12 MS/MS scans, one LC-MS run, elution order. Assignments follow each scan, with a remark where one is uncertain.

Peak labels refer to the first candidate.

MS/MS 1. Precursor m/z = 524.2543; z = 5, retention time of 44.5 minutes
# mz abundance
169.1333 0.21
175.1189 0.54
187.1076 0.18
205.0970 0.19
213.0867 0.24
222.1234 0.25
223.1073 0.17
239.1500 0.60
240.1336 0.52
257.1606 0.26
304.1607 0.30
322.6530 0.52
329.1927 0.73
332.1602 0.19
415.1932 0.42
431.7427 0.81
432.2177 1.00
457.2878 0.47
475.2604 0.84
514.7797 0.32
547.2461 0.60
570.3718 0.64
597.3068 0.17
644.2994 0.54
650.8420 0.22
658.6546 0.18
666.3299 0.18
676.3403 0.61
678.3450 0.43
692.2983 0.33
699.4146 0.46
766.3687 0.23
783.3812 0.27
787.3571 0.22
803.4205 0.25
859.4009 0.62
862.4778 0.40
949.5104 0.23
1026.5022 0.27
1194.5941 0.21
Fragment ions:
175.1189,y1 +R
304.1607,y2 +E
432.2177,y3 +Q
547.2461,y4 +D
644.2994,y5 +P
322.6530,y5++
257.1606,b2 +KQ
658.6546,b19+++
415.1932,y3-NH3
239.1500,b2-H2O
240.1336,b2-NH3
1194.5941,b11-NH3
597.3068,b11-H2O++
Candidate sequences: {"KQPVMRPSDATAPAHAEADPDQER": "90%"}
PTMs: none; Intensity explained: 37%; Precursor neutral mass: 2616.235 Da
Another precursor seems to contribute: VSYELKPGR (2+), giving b2 187.1076, y3 329.1927, y4 457.2878, y5 570.3718, y6 699.4146, y7 862.4778, y8 949.5104

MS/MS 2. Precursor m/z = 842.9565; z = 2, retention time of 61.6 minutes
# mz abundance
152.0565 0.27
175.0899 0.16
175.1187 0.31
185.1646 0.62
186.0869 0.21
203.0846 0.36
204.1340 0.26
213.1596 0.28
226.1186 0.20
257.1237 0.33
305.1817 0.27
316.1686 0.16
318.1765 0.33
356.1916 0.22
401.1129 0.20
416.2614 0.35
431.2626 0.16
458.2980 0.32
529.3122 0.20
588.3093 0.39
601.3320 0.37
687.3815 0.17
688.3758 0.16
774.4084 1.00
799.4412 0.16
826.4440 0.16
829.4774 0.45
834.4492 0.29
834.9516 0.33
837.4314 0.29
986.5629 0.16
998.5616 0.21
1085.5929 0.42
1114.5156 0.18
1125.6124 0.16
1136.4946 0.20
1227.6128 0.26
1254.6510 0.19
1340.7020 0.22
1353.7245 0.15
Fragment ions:
318.1765,y3 +GNK
431.2626,y4 +I
203.0846,b2 +AM
316.1686,b3 +I
1125.6124,b10
1254.6510,b11 +E
175.0899,a2
834.4492,p-NH3++
834.9516,p-NH3++ iso1
Candidate sequences: {"AMIEADRPLKEIGNK": "90%"}
PTMs: none; Intensity explained: 19%; Precursor neutral mass: 1683.898 Da
Another precursor seems to contribute: RDVLTTGIAASPGAATGK (2+), giving y2 204.1340, y3 305.1817, y7 601.3320, b10 998.5616, b11 1085.5929

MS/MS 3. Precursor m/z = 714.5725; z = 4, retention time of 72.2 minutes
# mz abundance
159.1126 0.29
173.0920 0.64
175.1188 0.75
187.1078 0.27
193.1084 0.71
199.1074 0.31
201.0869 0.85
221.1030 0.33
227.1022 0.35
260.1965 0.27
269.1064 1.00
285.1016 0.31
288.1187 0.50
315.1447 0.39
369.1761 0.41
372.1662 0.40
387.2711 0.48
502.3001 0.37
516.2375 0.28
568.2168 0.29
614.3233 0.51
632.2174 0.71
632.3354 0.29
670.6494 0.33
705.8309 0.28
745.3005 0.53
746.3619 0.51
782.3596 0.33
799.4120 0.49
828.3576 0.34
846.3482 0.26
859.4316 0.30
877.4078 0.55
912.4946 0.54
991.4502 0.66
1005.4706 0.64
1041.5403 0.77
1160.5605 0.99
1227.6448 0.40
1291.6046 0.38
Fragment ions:
175.1188,y1 +R
387.2711,y3 +VI
502.3001,y4 +D
746.3619,y6 +ED
877.4078,y7 +M
991.4502,y8 +N
1005.4706,y17++
670.6494,y17+++
269.1064,b2 +HM
632.2174,b5 +M[Oxidation]TD
745.3005,b6 +L
846.3482,b7 +T
568.2168,b5-CH4SO
Candidate sequences: {"HMM[Oxidation]TDLTPEKDGQINHNMEDDVIR": "55%", "HM[Oxidation]MTDLTPEKDGQINHNMEDDVIR": "30%"}
The doubt is over which residue is modified.
Precursor neutral mass: 2854.261 Da

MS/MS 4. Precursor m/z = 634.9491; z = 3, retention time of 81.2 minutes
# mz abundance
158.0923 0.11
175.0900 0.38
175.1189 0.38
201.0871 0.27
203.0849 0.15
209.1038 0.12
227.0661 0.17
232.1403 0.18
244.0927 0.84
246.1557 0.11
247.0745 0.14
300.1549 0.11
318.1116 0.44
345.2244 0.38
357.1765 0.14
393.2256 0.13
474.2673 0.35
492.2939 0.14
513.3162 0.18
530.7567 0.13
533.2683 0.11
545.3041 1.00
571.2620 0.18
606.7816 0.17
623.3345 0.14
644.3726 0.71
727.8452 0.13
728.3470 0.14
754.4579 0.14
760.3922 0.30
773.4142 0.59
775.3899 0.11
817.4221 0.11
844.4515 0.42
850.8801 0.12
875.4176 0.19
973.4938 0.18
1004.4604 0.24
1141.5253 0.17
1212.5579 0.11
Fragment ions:
175.1189,y1 +R
246.1557,y2 +A
393.2256,y3 +F
492.2939,y4 +V
623.3345,y5 +M
760.3922,y6 +H
875.4176,y7 +D
1004.4604,y8 +E
1141.5253,y9 +H
571.2620,y9++
1212.5579,y10 +A
606.7816,y10++
727.8452,y12++ +LE
850.8801,y14++ +DM
203.0849,b2 +MA
318.1116,b3 +D
158.0923,y1-NH3
175.0900,a2
728.3470,y12++ iso1
Candidate sequences: {"MADMLEAHEDHMVFAR": "99%"}
PTMs: none; Intensity explained: 37%; Precursor neutral mass: 1901.825 Da
Another precursor seems to contribute: DQIKNFGQEAEVAEIGR (3+), giving y2 232.1403, b2 244.0927, y3 345.2244, b3 357.1765, y4 474.2673, y5 545.3041, y6 644.3726, y7 773.4142, y8 844.4515, y9 973.4938

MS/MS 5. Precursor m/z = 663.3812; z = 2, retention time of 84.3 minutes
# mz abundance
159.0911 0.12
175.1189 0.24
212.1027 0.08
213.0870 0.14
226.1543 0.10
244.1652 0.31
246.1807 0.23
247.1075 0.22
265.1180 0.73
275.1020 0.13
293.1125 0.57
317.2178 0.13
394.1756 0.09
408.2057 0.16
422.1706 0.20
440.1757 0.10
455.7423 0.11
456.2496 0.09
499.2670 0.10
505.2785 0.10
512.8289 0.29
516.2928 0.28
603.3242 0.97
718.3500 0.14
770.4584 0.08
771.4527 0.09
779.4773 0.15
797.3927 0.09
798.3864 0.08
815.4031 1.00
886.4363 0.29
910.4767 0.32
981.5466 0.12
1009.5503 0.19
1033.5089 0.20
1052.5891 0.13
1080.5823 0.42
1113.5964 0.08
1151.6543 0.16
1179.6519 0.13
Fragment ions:
246.1807,y2 +VK
317.2178,y3 +A
512.8289,y9++
797.3927,b6
910.4767,b7 +L
455.7423,b7++
1009.5503,b8 +V
505.2785,b8++
1080.5823,b9 +A
1179.6519,b10 +V
981.5466,a8
1052.5891,a9
1151.6543,a10
159.0911,imm W
Candidate sequences: {"WDERPLLVAVK": "98%"}
PTMs: none; Intensity explained: 28%; Precursor neutral mass: 1324.748 Da
Another precursor seems to contribute: EYFAPDSPPFR (2+), giving y1 175.1189, b2 293.1125, y4 516.2928, y5 603.3242, y6 718.3500, y7 815.4031, y8 886.4363, y9 1033.5089

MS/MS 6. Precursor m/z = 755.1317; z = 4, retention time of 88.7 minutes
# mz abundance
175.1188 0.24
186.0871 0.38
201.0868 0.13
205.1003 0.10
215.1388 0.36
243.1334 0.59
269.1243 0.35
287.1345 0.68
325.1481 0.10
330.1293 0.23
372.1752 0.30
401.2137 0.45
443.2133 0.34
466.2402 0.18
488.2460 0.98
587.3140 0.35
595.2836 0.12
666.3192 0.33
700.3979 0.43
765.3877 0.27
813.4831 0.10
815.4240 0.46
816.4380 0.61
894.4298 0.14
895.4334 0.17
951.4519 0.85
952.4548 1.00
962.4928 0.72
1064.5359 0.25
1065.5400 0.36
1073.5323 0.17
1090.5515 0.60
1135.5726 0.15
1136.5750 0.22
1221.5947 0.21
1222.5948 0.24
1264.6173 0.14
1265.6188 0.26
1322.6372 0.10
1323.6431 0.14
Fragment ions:
816.4380,y8
700.3979,b8
813.4831,b9 +L
Candidate sequences: {"KSSGALVGLYQDGKTEMAPHMPTSEAALK": "60%"}
Precursor neutral mass: 3016.498 Da

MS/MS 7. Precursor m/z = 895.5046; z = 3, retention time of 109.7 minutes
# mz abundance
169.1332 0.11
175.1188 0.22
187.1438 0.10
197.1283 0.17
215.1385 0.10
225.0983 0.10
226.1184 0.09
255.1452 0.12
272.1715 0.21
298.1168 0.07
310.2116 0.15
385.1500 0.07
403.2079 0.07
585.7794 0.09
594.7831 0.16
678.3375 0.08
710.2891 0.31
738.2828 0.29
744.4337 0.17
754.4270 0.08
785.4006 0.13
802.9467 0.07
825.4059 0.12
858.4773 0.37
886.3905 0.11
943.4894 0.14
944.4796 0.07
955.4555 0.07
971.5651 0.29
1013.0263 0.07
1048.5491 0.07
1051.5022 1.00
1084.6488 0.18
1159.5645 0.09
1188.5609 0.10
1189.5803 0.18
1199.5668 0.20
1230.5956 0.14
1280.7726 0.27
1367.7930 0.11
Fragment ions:
175.1188,y1 +R
744.4337,y7
858.4773,y8 +N
971.5651,y9 +L
1084.6488,y10 +L
1280.7726,y12 +PV
1367.7930,y13 +S
215.1385,b2 +LT
197.1283,b2-H2O
310.2116,b3-H2O
187.1438,a2
Candidate sequences: {"LTLNDKFDLEKSPVLLNGTQALVR": "90%"}
PTMs: none; Intensity explained: 33%; Precursor neutral mass: 2683.492 Da

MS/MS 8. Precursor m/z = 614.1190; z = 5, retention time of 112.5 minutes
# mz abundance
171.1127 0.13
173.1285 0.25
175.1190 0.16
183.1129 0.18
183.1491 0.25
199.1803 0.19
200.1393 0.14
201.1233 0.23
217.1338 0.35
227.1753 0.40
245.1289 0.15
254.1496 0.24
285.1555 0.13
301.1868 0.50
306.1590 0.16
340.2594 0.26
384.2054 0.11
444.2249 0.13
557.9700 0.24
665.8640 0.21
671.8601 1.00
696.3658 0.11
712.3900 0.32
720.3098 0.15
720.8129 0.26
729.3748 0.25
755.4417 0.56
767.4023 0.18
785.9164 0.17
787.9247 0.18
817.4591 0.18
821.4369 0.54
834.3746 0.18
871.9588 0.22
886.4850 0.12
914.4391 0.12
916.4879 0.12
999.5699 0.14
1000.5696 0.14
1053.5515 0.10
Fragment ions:
301.1868,y3 +PGK
916.4879,y8
1053.5515,y9 +H
712.3900,y13++
817.4591,y15++ +PI
696.3658,b7
767.4023,b8 +A
384.2054,b8++
914.4391,b9 +M[Oxidation]
254.1496,b5-H2O++
Candidate sequences: {"ADIKPGNAM[Oxidation]PFSGMPIGTIVHNIEMKPGK": "85%"}
PTMs: oxidation on M9; Intensity explained: 21%; Precursor neutral mass: 3065.559 Da

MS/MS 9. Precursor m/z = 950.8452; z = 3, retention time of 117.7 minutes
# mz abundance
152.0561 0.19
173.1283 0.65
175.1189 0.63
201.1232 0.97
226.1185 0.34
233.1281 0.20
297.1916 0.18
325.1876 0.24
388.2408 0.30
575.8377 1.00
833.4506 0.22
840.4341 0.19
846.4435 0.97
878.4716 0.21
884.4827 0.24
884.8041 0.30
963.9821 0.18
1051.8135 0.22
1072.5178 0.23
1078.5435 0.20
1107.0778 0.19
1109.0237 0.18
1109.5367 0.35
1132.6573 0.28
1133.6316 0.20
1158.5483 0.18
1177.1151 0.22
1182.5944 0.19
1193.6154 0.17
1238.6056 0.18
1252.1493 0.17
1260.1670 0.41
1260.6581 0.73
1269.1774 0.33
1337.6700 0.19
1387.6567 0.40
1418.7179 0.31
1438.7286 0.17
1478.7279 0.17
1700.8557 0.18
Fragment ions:
175.1189,y1 +R
388.2408,y3 +GR
575.8377,y11++
1107.0778,y22++
846.4435,y26+++
201.1232,b2 +SL
1700.8557,b18
1260.6581,b27++
1132.6573,y11-H2O
1133.6316,y11-NH3
833.4506,y16-NH3++
1260.1670,y26-H2O++
1252.1493,b27-NH3++
173.1283,a2
226.1185,int. PAG
325.1876,int. PAGV
Candidate sequences: {"SLLPAGVASVTGDFGRGDPVAILGPDGRR": "90%"}
PTMs: none; Intensity explained: 58%; Precursor neutral mass: 2849.514 Da

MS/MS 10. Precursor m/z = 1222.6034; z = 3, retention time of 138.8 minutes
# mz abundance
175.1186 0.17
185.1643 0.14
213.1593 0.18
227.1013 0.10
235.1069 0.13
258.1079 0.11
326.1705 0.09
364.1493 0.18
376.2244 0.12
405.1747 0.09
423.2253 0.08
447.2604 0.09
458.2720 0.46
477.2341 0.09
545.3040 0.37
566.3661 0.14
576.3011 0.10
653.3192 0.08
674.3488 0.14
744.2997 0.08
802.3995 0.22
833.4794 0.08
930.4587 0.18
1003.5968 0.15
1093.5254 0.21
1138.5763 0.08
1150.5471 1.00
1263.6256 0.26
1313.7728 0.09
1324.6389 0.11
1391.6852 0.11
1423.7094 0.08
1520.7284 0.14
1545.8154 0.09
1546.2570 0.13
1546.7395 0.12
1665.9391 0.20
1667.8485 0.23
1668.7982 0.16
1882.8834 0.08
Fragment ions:
175.1186,y1 +R
458.2720,y4 +PSV
545.3040,y5 +S
674.3488,y6 +E
930.4587,y8 +QQ
1093.5254,y9 +Y
1150.5471,y10 +G
1263.6256,y11 +I
1391.6852,y12 +Q
1520.7284,y13 +E
213.1593,b2 +LV
376.2244,b3 +Y
447.2604,b4 +A
576.3011,b5 +E
802.3995,b7 +PE
1882.8834,b17-NH3
1423.7094,b25-H2O++
185.1643,a2
227.1013,int. EP
235.1069,int. YA
258.1079,int. QE
364.1493,int. YAE
405.1747,int. FEQ
Candidate sequences: {"LVYAEPENQEAKDLLADVFEQIGYQQESPSVR": "90%"}
PTMs: none; Intensity explained: 70%; Precursor neutral mass: 3664.788 Da

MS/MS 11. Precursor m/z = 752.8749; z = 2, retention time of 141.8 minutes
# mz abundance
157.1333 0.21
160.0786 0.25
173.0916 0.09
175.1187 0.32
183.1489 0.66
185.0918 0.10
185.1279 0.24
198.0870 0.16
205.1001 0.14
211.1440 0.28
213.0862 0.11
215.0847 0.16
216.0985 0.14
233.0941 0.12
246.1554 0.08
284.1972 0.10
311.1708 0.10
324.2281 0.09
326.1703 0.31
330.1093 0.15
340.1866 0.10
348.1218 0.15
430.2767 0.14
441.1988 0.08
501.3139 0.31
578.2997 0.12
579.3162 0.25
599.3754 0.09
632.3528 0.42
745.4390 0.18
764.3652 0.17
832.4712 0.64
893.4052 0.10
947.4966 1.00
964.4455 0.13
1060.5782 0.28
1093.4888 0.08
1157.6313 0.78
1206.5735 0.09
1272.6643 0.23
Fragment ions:
175.1187,y1 +R
246.1554,y2 +A
430.2767,y4 +AL
501.3139,y5 +A
632.3528,y6 +M
745.4390,y7 +L
832.4712,y8 +S
947.4966,y9 +D
1060.5782,y10 +I
1157.6313,y11 +P
579.3162,y11++
1272.6643,y12 +D
233.0941,b2 +MT
348.1218,b3 +D
215.0847,b2-H2O
330.1093,b3-H2O
205.1001,a2
157.1333,int. AL-CO
183.1489,int. PI-CO
185.0918,int. DP-CO
185.1279,int. AL
211.1440,int. PI
213.0862,int. DP
326.1703,int. DPI
441.1988,int. DPID
Candidate sequences: {"MTDPIDSLMAALAR": "99%"}
PTMs: none; Intensity explained: 80%; Precursor neutral mass: 1503.735 Da
Another precursor seems to contribute: NTIPILANVLIEAEGEGAQFR (3+), giving b2 216.0985, y5 578.2997, y7 764.3652, y8 893.4052, y9 964.4455, y10 1093.4888, y11 1206.5735

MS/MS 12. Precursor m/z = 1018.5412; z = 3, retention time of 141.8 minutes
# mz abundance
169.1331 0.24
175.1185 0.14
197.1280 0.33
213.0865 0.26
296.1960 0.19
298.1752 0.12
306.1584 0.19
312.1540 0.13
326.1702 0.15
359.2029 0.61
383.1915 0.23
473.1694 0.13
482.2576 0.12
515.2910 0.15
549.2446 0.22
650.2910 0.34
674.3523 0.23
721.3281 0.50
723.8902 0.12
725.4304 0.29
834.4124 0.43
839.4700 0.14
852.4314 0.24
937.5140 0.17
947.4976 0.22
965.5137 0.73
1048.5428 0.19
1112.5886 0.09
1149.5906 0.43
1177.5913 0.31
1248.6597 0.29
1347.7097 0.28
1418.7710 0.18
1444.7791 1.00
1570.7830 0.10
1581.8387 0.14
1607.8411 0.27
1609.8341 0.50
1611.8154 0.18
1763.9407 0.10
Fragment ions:
175.1185,y1 +R
306.1584,y2 +M
549.2446,y5 +GGE
650.2910,y6 +T
721.3281,y7 +A
834.4124,y8 +L
947.4976,y9 +L
1048.5428,y10 +T
1149.5906,y11 +T
1248.6597,y12 +V
1444.7791,y14 +PV
1607.8411,y15 +Y
1763.9407,y17 +GV
852.4314,b9
965.5137,b10 +L
1177.5913,b12 +PD
1347.7097,b14 +IG
674.3523,b14++
723.8902,b15++ +V
1609.8341,b16 +Y
937.5140,a10
1581.8387,a16
169.1331,int. PV-CO
197.1280,int. PV
213.0865,int. PD
296.1960,int. PVV
326.1702,int. LPD
383.1915,int. PDIG
482.2576,int. PDIGV
Candidate sequences: {"NRPELGGGALPDIGVYPVVTTLLATGGEMR": "99%"}
PTMs: none; Intensity explained: 80%; Precursor neutral mass: 3052.602 Da

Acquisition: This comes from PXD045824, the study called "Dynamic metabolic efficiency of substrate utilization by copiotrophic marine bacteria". The study covers Alteromonas macleodii and Ruegeria pomeroyi DSS-3. The proteins had been digested by trypsin. Spectra were acquired on Orbitrap Fusion.